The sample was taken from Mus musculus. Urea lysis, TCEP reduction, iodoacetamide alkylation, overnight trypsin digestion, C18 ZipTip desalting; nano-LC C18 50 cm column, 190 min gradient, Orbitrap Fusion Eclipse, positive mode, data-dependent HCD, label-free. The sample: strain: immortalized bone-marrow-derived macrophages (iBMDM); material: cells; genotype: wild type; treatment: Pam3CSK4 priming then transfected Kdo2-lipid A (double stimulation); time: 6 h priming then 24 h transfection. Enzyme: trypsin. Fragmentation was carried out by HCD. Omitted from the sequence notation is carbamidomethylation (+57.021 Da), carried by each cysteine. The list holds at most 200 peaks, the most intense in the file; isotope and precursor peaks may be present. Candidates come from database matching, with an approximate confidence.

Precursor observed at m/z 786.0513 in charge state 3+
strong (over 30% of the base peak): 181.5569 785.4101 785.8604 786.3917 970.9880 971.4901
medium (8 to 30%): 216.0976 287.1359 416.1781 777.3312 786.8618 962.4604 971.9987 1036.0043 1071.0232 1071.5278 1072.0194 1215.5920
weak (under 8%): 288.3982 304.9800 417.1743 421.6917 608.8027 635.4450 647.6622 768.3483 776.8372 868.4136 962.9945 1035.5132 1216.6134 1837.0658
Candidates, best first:
1. SQAEPLSGNKEPLADTSNNQQK (prob. 60%)
Precursor neutral mass: 2355.132 Da
Fragment ions: 216.0976 = b2, 287.1359 = b3, 416.1781 = b4, 417.1743 = int TSNN, 962.4604 = y18-NH3(2+), 970.9880 = y18(2+), 971.4901 = y18(2+) iso1, 971.9987 = y18(2+) iso2, 1035.5132 = y19(2+), 1071.0232 = y20(2+), 1071.5278 = y20(2+) iso1, 1215.5920 = y11